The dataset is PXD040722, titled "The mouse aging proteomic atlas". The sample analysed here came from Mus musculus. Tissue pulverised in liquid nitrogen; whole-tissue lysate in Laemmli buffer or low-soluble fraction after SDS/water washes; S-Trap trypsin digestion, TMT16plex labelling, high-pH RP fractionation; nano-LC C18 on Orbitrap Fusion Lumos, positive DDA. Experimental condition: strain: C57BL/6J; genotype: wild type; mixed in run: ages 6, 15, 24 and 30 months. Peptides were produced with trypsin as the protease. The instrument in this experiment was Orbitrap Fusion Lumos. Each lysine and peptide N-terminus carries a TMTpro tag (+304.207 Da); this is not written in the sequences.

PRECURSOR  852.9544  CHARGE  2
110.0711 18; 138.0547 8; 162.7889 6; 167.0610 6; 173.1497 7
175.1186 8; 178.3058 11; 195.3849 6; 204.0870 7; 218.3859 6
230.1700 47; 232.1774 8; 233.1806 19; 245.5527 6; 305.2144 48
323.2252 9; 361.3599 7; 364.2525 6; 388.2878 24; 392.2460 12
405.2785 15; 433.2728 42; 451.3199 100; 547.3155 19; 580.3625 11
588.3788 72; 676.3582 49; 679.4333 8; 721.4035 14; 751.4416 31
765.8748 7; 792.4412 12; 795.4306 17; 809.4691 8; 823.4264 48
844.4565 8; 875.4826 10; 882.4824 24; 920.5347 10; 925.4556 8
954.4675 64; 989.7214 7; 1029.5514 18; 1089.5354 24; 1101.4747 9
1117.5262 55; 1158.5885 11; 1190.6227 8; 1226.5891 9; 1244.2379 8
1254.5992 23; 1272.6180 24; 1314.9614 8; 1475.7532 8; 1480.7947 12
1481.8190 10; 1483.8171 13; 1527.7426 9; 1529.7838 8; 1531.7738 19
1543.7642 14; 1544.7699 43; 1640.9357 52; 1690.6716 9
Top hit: QNEFMYHK, probability 99%
Modified residues: only the fixed ones
Molecular formula: C65[13C]14H119N15[15N]4O20S
Matched intensity: 55%
Backbone bonds with an ion: 7 of 7
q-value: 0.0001
Source protein: Histone-lysine N-methyltransferase Smyd1 (Smyd1, P97443)
Location: 453-460
Protein's organism: Mus musculus
Observed mass: 1703.894 Da
Residues whose order the peaks leave open: none
Annotated peaks: y1 +K 451.32; y2 +H 588.38; y3 +Y 751.44; y4 +M 882.48; y5 +F 1029.55; y6 +E 1158.59; b1 +Q 433.27; b2 +N 547.32; b3 +E 676.36; b4 +F 823.43; b5 +M 954.47; b6 +Y 1117.53; b7 +H 1254.60; a1 405.28; a4 795.43; a6 1089.54; a7 1226.59; imm H 110.07; whole tag 305.21